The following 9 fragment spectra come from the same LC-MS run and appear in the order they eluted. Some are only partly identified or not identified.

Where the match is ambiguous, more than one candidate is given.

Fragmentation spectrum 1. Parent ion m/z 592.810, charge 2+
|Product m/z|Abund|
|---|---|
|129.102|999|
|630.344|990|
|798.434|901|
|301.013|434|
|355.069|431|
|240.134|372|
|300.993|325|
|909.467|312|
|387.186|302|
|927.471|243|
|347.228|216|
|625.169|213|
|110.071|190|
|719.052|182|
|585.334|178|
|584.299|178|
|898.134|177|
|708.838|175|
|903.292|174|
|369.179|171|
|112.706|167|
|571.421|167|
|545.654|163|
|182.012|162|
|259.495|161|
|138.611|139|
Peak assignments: 347.23 y(2) +K[Lactyl]K; 630.34 y(5) +PGE; 798.43 y(7) +PA; 927.47 y(8) +E; 387.19 b(3) +KEE; 129.10 y(1)-H2O; 909.47 y(8)-H2O; 240.13 b(2)-H2O; 369.18 b(3)-H2O; 584.30 parent-NH3(2+)
Plausible peptides: {"KEEPAPGEK[Lactyl]K": "outside chance"}

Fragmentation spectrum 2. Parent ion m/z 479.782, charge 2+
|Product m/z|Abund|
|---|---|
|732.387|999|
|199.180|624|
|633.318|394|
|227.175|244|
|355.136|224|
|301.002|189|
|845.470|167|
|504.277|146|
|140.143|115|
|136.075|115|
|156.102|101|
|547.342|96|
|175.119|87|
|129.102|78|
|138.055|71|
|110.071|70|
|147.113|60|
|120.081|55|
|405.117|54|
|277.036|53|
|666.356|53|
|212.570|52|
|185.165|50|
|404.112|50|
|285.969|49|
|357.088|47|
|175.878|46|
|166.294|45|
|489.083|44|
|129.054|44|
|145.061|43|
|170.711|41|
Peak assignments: 175.12 y(1) +R; 504.28 y(3) +K[Lactyl]E; 633.32 y(4) +E; 732.39 y(5) +V; 845.47 y(6) +L; 227.18 b(2) +LL; 199.18 a(2)
Plausible peptides: {"LLVEK[Lactyl]ER": "probable"}

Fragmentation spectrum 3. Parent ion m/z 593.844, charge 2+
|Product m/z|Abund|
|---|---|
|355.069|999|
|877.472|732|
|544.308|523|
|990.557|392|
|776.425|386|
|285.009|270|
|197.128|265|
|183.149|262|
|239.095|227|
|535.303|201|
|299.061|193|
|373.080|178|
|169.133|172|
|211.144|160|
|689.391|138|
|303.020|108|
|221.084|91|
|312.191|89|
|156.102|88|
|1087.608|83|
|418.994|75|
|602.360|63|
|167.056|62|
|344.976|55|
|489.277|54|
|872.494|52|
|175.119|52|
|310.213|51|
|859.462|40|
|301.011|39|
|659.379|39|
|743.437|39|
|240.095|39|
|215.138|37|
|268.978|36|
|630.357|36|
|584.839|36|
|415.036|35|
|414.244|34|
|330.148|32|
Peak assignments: 175.12 y(1) +R; 489.28 y(3) +K[Lactyl]N; 602.36 y(4) +L; 689.39 y(5) +S; 776.43 y(6) +S; 877.47 y(7) +T; 990.56 y(8) +L; 1087.61 y(9) +P; 544.31 y(9)(2+); 197.13 b(2) +VP; 310.21 b(3) +L; 859.46 y(7)-H2O; 535.30 y(9)-H2O(2+); 169.13 a(2); 584.84 parent-H2O(2+); 183.15 PL-CO internal; 211.14 PL internal; 215.14 LT internal; 312.19 PLT internal
Plausible peptides: {"VPLTSSLK[Lactyl]NR": "probable"}

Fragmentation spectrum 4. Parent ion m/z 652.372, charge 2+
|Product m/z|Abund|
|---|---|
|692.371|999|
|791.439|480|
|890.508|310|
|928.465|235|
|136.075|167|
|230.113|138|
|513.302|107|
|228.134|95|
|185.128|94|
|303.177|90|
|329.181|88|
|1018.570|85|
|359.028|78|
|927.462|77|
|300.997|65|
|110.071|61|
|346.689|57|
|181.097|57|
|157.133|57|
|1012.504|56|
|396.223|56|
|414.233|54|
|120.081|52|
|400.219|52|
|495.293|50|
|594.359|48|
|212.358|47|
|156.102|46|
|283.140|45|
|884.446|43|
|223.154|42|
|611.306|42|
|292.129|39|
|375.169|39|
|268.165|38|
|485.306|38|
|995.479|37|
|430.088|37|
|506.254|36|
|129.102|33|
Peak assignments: 692.37 y(5); 346.69 y(5)(2+); 791.44 y(6) +V; 396.22 y(6)(2+); 890.51 y(7) +V; 1018.57 y(8) +Q; 185.13 b(2) +LA; 414.23 b(4) +TQ; 513.30 b(5) +V; 268.17 b(3)-H2O; 495.29 b(5)-H2O; 594.36 b(6)-H2O; 157.13 a(2); 485.31 a(5); 228.13 QV internal; 230.11 TQ internal; 329.18 TQV internal; 400.22 ATQV internal; 136.08 Y immonium
Plausible peptides: {"LATQVVPGYK[Lactyl]R": "probable"}

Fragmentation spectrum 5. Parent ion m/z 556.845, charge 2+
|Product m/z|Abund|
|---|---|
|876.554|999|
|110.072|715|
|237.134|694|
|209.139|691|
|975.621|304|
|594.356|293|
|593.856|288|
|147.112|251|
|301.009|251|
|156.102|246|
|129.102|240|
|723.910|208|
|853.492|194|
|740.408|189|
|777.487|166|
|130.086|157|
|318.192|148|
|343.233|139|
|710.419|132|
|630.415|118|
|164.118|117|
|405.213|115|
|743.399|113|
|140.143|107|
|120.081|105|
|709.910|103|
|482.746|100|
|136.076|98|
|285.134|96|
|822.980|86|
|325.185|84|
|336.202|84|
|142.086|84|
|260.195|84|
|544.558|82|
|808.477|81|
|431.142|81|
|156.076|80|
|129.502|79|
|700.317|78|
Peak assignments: 147.11 y(1) +K; 260.20 y(2) +I; 630.42 y(5) +GK[Lactyl]I; 777.49 y(6) +F; 876.55 y(7) +V; 975.62 y(8) +V; 237.13 b(2) +HV; 336.20 b(3) +V; 740.41 b(6) +FGK[Lactyl]; 853.49 b(7) +I; 129.10 y(1)-H2O; 130.09 y(1)-NH3; 318.19 b(3)-H2O; 209.14 a(2); 405.21 FGK[Lactyl] internal; 110.07 H immonium; 120.08 F immonium
Plausible peptides: {"HVVFGK[Lactyl]IIK": "probable"}

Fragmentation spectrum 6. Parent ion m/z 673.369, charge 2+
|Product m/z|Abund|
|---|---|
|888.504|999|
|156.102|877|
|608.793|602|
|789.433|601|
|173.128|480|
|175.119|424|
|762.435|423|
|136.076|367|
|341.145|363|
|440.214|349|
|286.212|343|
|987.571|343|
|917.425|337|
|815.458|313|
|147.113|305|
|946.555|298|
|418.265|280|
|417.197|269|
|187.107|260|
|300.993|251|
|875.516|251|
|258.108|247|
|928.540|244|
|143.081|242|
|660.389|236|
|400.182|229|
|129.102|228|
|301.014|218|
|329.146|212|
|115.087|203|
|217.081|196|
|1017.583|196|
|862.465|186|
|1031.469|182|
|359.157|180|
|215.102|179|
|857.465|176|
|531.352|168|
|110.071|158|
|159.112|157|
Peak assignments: 147.11 y(1) +K; 418.27 y(3) +K[Lactyl]A; 531.35 y(4) +I; 660.39 y(5) +E; 789.43 y(6) +E; 888.50 y(7) +V; 987.57 y(8) +V; 143.08 b(2) +AA; 258.11 b(3) +D; 359.16 b(4) +T; 129.10 y(1)-H2O; 341.15 b(4)-H2O; 440.21 b(5)-H2O; 115.09 a(2)
Plausible peptides: {"AADTVVEEIK[Lactyl]AK": "probable"}

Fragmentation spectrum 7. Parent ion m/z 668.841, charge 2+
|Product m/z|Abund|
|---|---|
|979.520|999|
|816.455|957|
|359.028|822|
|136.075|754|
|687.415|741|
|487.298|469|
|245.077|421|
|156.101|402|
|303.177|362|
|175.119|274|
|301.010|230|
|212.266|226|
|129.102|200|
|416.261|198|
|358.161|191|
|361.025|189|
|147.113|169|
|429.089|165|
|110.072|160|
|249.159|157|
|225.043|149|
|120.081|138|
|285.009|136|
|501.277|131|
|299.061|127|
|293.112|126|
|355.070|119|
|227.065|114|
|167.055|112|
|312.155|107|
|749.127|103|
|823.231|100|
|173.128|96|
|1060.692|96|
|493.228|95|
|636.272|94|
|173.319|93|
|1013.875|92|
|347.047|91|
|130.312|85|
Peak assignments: 175.12 y(1) +R; 303.18 y(2) +Q; 416.26 y(3) +I; 487.30 y(4) +A; 687.42 y(5) +K[Lactyl]; 816.46 y(6) +E; 979.52 y(7) +Y; 245.08 b(2) +ED; 358.16 b(3) +L; 227.07 b(2)-H2O; 293.11 YE internal; 493.23 YEK[Lactyl] internal; 136.08 Y immonium
Plausible peptides: {"EDLYEK[Lactyl]AIQR": "probable"}

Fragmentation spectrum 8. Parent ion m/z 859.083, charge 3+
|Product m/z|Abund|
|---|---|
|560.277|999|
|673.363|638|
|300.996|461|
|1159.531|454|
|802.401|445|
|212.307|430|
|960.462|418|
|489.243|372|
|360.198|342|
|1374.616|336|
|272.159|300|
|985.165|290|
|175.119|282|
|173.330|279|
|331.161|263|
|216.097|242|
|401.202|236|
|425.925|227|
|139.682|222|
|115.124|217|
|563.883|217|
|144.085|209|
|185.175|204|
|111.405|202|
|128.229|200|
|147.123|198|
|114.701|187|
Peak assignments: 175.12 y(1) +R; 360.20 y(3) +NA; 489.24 y(4) +E; 560.28 y(5) +A; 673.36 y(6) +L; 802.40 y(7) +E; 1159.53 y(10) +DNQ; 1374.62 y(12) +SQ; 272.16 b(3) +SAI; 401.20 b(4) +E; 216.10 QS internal
Plausible peptides: {"SAIESAAN[Deamidated]K[hydroxyisobutyryl]LQSQDNQELAENAR via the M+1 peak": "outside chance", "SAIESAANK[hydroxyisobutyryl]LQ[Deamidated]SQDNQELAENAR via the M+1 peak": "outside chance"}

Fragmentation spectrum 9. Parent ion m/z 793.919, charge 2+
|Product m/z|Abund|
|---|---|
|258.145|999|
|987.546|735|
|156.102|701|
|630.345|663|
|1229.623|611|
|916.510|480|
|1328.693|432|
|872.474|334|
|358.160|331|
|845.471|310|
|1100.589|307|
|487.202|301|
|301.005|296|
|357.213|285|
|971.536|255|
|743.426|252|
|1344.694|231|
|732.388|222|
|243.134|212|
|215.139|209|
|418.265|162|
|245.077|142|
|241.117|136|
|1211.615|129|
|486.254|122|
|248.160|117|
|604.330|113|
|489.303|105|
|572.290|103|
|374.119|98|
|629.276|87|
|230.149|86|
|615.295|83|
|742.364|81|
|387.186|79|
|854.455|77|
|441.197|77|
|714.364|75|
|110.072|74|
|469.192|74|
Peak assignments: 489.30 y(4); 604.33 y(5) +D; 732.39 y(6) +Q; 845.47 y(7) +L; 916.51 y(8) +A; 987.55 y(9) +A; 1344.69 y(12) +DEI; 243.13 b(2) +IE; 358.16 b(3) +D; 487.20 b(4) +E; 742.36 b(7) +IAA; 469.19 b(4)-H2O; 215.14 a(2); 714.36 a(7); 374.12 EDE internal; 387.19 DK[Lactyl]A internal
Plausible peptides: {"IEDEIAALQDK[Lactyl]AAK": "favoured", "IEDEIAALQDKAAK[Lactyl]": "outside chance"}
Positional isomers that this scan does not fully resolve.

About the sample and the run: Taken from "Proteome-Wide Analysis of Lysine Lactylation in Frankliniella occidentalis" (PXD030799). Biological source: Frankliniella sp. BIOUG14947-G11. Experimental condition: material: whole insect; extract: anti-lactyllysine immunoaffinity enrichment. The digesting enzyme was trypsin. Acquired on Q Exactive HF with HCD.